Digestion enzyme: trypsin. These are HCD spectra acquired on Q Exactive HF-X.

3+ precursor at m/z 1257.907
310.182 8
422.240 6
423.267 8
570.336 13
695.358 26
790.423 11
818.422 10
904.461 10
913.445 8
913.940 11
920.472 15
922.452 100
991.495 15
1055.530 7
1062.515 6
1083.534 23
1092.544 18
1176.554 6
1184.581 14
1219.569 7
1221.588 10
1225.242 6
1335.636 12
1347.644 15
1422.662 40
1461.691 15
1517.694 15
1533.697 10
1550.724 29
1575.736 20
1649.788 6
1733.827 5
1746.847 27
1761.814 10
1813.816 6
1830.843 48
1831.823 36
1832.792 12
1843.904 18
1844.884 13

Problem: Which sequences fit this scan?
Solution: R[Label:13C(6)]PYTGNPQYTYNNWS[Phospho]PPVQSNETSNGYFLER[Label:13C(6)]
Match probability: 0.99

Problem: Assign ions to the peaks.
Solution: y2 = 310.182, int. PPVQ = 422.240, y3 = 423.267, y4 = 570.336, b6 = 695.358, y6 = 790.423, y7 = 904.461, y16-H2O++ = 913.445, y16-NH3++ = 913.940, b8 = 920.472, y16++ = 922.452, y8 = 991.495, b18-H3PO4++ = 1062.515, b9 = 1083.534, y9 = 1092.544, b10 = 1184.581, y10 = 1221.588, prec-H3PO4+++ = 1225.242, y11 = 1335.636, b11 = 1347.644, y12 = 1422.662, b12 = 1461.691, y13-NH3 = 1533.697, y13 = 1550.724, b13 = 1575.736, y14 = 1649.788, a14 = 1733.827, y15 = 1746.847, b14 = 1761.814, b15-H3PO4 = 1830.843, y16 = 1843.904